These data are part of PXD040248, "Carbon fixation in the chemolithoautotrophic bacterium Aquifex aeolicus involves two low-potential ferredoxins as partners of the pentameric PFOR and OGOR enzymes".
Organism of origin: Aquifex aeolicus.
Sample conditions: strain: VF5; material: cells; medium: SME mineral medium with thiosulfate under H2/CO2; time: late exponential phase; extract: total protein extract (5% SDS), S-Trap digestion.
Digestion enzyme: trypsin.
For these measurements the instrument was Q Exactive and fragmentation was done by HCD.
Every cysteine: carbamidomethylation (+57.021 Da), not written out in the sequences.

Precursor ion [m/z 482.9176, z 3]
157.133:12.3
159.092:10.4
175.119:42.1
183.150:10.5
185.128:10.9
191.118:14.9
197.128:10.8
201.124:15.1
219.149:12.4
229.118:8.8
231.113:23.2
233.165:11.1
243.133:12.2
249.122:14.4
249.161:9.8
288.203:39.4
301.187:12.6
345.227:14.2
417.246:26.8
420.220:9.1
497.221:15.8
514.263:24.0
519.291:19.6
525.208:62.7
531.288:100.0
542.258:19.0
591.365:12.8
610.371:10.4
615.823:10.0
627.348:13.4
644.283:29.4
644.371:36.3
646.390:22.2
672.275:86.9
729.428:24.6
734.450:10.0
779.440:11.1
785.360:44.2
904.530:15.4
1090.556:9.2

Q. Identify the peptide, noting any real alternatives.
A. EFEHFLLNEIR (very strong)

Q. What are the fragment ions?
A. y4 = 531.288, b5-H2O = 672.275, b4-H2O = 525.208, b6-H2O = 785.360, y1 = 175.119, y2 = 288.203, y5 = 644.371, y3 = 417.246, y4-NH3 = 514.263, y7 = 904.530, a2 = 249.122, y5-NH3 = 627.348, int. EI = 243.133

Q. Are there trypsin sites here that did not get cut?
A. Count: 0.